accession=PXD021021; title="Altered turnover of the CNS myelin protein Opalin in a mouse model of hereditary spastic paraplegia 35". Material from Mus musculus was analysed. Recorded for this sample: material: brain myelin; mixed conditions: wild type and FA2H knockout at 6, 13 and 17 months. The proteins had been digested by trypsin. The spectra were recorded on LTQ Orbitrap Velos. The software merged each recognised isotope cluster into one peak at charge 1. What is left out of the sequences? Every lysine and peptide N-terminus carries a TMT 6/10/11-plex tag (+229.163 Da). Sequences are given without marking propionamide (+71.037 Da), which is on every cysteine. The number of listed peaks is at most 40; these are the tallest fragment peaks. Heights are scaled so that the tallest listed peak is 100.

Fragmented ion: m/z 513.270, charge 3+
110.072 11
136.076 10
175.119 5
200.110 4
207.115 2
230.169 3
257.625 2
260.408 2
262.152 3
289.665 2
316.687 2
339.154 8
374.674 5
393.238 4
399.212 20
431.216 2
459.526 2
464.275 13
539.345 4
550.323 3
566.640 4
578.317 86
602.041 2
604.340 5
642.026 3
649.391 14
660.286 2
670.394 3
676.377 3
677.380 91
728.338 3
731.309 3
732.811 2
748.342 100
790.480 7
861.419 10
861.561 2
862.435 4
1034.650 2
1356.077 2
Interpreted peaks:
mz,ion
175.119,y(1)
262.152,y(2)
399.212,y(3)
200.110,y(3)++
257.625,y(4)++
339.154,y(5)++
748.342,y(6)
374.674,y(6)++
861.419,y(7)
431.216,y(7)++
393.238,b(1)
464.275,b(2)
578.317,b(3)
677.380,b(4)
790.480,b(5)
660.286,y(5)-NH3
731.309,y(6)-NH3
550.323,a(3)
649.391,a(4)
110.072,Imm-H
136.076,Imm-Y
230.169,tag ion
Proposed sequence: YANVIAYDHSR
Conf.: 0.99
Formula: C66[13C]4H105N18[15N]O20; Calculated monoisotopic mass: 1536.7888 Da; Bonds covered: 10 of 10; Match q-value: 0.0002; Order not shown by the fragments: none